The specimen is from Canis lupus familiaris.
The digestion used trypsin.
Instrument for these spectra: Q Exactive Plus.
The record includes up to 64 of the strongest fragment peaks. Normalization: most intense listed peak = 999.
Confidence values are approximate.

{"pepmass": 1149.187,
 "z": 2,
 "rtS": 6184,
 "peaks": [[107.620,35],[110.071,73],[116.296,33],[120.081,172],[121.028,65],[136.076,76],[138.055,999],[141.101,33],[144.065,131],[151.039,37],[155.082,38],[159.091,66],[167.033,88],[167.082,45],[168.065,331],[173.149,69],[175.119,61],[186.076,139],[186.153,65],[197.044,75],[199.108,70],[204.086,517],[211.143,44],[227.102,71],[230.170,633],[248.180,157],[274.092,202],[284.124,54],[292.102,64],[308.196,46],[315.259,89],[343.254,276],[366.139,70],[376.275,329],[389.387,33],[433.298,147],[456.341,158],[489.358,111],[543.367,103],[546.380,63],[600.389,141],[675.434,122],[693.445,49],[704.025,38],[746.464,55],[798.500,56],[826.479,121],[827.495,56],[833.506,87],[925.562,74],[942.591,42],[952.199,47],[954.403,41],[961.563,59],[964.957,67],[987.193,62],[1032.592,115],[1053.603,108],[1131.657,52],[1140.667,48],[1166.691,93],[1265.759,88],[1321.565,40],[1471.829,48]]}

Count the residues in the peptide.
17 amino acid residues.

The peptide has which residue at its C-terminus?
K = lysine.

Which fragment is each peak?
y1 +K[TMT6plex] (376.28) | y2 +L (489.36) | y3 +W (675.43) | y4 +A (746.46) | y5 +S (833.51) | y6 +Q (961.56) | y7 +A (1032.59) | y8 +V (1131.66) | b1 +[TMT6plex]-L (343.25) | b2 +L (456.34) | b3 +S (543.37) | b4 +G (600.39) | b6 +PE (826.48) | b7 +V (925.56) | b8 +Q (1053.60) | b9 +L (1166.69) | b10 +V (1265.76) | a1 (315.26) | parent-NH3^2 (1140.67) | int(GPE) (284.12) | imm(W) (159.09) | whole tag (230.17)

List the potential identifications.
* [TMT6plex]-LLSGPEVQLVAQSAWLK[TMT6plex], probability 99%